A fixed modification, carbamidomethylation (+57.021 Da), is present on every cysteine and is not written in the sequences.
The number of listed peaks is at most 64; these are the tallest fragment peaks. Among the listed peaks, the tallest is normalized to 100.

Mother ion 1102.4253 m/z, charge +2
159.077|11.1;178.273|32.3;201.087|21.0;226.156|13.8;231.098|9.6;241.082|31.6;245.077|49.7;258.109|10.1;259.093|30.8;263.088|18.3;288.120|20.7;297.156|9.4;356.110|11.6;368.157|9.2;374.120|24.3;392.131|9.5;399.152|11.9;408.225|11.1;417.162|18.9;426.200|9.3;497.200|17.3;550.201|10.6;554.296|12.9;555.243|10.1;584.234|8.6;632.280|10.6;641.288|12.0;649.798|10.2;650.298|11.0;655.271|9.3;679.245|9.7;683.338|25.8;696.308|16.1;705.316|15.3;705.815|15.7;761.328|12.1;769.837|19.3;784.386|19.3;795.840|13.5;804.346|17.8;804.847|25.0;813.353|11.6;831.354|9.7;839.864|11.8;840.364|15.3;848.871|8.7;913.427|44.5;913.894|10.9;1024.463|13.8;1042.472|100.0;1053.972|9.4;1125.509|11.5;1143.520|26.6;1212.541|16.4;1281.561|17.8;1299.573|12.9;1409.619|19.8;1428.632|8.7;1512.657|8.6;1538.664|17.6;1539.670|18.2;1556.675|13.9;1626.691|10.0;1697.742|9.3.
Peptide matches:
1. KPAQEETEETS[Phospho]SQESAEED	medium, 75%
2. KPAQEETEETSS[Phospho]QESAEED	very low, 20%
The doubt is over which residue is modified.
Neutral mass: 2202.836 Da
Ion assignments, taking the likeliest candidate: 263.088 is y2, 392.131 is y3, 550.201 is y5, 679.245 is y6, 226.156 is b2, 554.296 is b5, 683.338 is b6, 784.386 is b7, 913.427 is b8, 1042.472 is b9, 1143.520 is b10, 245.077 is y2-H2O, 374.120 is y3-H2O, 408.225 is b4-NH3, 1024.463 is b9-H2O, 1125.509 is b10-H2O, 1212.541 is b11-H3PO4, 1299.573 is b12-H3PO4, 1556.675 is b14-H3PO4, 159.077 is internal SA, 201.087 is internal AE, 231.098 is internal ET, 241.082 is internal EE-H2O, 258.109 is internal QE, 259.093 is internal EE, 288.120 is internal ESA, 297.156 is internal PAQ, 417.162 is internal ESAE, 426.200 is internal PAQE, 555.243 is internal PAQEE

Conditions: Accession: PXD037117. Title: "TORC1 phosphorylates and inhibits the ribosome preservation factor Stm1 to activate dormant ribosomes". Organisms in this study: Saccharomyces cerevisiae and Homo sapiens. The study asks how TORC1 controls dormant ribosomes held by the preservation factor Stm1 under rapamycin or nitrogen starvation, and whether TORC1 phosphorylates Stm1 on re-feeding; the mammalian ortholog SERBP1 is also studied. Recorded for this sample: extract: phosphopeptides (Fe(III)-IMAC enrichment). MS instrument: Orbitrap Fusion Lumos.